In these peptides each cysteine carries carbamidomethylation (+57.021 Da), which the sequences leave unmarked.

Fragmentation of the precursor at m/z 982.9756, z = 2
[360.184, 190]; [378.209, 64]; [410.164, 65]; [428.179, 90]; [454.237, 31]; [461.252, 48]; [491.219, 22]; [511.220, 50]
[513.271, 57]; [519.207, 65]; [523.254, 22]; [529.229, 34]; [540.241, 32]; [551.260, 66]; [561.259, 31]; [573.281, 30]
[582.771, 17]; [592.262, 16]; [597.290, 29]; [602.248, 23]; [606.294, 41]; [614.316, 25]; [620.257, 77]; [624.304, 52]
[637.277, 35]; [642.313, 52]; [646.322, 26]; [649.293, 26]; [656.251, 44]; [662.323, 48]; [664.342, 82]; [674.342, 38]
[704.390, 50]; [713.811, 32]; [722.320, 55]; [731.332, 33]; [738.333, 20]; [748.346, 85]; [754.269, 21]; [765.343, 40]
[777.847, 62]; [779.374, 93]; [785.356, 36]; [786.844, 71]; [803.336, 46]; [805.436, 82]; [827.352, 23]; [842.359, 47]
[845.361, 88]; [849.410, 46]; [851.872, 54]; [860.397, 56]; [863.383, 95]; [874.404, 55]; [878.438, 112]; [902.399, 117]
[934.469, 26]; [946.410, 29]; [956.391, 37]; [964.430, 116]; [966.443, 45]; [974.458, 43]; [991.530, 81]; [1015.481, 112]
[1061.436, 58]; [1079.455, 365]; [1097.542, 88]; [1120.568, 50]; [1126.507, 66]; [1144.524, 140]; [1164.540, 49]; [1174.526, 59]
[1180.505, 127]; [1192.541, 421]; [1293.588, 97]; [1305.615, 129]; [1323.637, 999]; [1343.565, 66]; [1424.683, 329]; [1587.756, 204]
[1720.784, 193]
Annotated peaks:
b(3): 378.209
y(4): 461.252
internal YTPE: 491.219
b(4)-H2O: 523.254
internal TYYT: 529.229
internal PEYET: 620.257
b(5)-H2O: 624.304
b(5): 642.313
y(11)++: 662.323
y(6): 704.390
y(13)-H2O++: 785.356
y(7): 805.436
b(14)-H2O++: 851.872
y(8): 934.469
parent-NH3++: 974.458
y(9): 1097.542
y(11)-H2O: 1305.615
y(11): 1323.637
y(12): 1424.683
y(13): 1587.756
b(14): 1720.784
Hits:
1. LTYYTPEYETKDTDIL (prob. 0.99)
PTMs: none; Molecular formula: C90H133N17O32; Error: +3.3 ppm; Intensity explained: 39%; Bonds covered: 9 of 15; Observed mass: 1963.937 Da; Specificity: one end was not made by the enzyme

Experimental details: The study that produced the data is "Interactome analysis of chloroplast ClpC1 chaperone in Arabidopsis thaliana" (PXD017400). Organism: Arabidopsis thaliana. Sample conditions: material: rosette leaf, StrepTactin affinity eluate. The sample was digested using trypsin. MS instrument: Q Exactive.